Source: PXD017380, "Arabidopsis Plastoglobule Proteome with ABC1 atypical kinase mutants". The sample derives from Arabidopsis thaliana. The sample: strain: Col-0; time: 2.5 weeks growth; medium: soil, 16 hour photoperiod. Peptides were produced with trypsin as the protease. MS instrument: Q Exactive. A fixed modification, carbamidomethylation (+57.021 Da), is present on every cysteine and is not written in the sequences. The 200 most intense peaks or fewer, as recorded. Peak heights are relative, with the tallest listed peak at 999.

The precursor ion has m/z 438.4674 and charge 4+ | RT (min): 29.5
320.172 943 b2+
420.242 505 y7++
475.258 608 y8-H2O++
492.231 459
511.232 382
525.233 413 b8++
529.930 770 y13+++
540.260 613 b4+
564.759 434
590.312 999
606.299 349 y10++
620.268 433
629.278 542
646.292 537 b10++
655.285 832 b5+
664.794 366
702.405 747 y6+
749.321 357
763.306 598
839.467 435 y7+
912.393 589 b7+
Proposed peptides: {"YRYGDEQHLEEALK": "99%"}
Modifications: none
Bond coverage: 7 of 13
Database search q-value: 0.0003
Order not fixed by the main ion series: Y3-G4, E6-Q7, L9-E10, E11-K14